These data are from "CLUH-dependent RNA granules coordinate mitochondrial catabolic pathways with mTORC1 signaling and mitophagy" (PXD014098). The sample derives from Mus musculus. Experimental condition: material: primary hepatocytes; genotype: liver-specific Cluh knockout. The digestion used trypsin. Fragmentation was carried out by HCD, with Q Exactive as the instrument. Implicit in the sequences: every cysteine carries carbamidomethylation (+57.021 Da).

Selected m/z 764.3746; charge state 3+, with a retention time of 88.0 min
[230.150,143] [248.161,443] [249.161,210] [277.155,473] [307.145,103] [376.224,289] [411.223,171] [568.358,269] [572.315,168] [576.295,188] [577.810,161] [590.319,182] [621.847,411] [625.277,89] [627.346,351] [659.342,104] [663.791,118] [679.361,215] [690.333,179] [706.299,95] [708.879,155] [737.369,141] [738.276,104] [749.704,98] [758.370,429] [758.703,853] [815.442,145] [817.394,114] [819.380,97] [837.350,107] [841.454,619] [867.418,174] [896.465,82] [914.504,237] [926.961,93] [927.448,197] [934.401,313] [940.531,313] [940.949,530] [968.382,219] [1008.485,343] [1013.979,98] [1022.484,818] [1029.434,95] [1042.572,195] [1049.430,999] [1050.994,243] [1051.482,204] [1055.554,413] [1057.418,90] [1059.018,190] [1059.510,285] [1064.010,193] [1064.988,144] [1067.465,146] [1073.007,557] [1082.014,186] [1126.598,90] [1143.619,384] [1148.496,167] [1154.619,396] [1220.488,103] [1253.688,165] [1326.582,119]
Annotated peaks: 230.150 y2-H2O, 248.161 y2, 411.223 y3, 572.315 y9++, 576.295 b5, 621.847 y10++, 625.277 b11++, 659.342 y5, 679.361 y11++, 690.333 b6, 758.370 prec-H2O+++, 758.703 prec-NH3+++, 815.442 y6, 819.380 b7, 867.418 b15++, 914.504 y7, 934.401 b8, 940.949 b16++, 1013.979 b17-NH3++, 1022.484 b17++, 1042.572 y8, 1049.430 b9, 1064.010 b18-H2O++, 1073.007 b18++, 1126.598 y9-NH3, 1143.619 y9, 1148.496 b10
Ranking: {"RFNSANEDN(deam)VTQVRTFYTK": "99%"}
Modifications: deamidation on N9
Mass error: +1.8 ppm
Explained intensity: 52%
Cleavages seen: 14 of 18
Protein match: Catalase (Cat, P24270)
Protein's organism: Mus musculus
Observed mass: 2290.102 Da
Stretches of unproven order: R1-A5